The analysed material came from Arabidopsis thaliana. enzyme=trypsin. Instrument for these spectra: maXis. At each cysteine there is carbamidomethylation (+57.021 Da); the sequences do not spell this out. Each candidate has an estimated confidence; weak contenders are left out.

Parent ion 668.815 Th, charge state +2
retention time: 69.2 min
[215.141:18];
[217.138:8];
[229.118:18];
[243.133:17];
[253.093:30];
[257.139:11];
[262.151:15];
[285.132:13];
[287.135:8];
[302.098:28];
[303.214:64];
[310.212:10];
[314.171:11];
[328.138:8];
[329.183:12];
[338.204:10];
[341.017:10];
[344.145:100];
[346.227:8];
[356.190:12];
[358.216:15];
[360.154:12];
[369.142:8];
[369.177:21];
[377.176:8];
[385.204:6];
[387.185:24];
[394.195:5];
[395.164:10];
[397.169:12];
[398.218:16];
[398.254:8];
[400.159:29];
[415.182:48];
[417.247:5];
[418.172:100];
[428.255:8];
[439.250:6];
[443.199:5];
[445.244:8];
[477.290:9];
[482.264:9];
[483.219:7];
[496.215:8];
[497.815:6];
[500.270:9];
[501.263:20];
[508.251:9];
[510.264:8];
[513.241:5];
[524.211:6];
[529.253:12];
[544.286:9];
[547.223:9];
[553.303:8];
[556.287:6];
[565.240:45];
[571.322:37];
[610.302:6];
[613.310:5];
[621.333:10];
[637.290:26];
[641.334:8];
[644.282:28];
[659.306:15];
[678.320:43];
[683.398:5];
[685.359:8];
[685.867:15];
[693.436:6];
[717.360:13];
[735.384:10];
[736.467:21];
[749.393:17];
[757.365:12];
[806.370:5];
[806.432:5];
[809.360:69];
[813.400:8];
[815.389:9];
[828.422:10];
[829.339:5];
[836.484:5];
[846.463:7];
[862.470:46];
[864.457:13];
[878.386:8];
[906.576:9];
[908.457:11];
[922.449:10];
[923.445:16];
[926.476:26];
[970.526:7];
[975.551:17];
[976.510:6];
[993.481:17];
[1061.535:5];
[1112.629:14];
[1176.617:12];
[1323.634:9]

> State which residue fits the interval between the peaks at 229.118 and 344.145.
The observed gap, 115.027, agrees with the residue mass of aspartate (D), 115.027.

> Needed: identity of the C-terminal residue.
F, that is, phenylalanine.

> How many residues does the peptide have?
11 residues in total.

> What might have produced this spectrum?
LDDAIMLFHDF
Conf.: confident

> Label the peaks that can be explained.
418.172: y3; 565.240: y4; 678.320: y5; 809.360: y6; 922.449: y7; 993.481: y8; 229.118: b2; 344.145: b3; 415.182: b4; 659.306: b6; 400.159: y3-H2O; 397.169: b4-H2O; 387.185: a4; 302.098: internal DDA; 358.216: internal IML; 398.218: internal LFH

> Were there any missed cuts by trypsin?
The peptide contains none.

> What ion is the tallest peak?
Ion: y3. m/z: 418.172. Corresponds to the last 3 residues (HDF), charge 1+.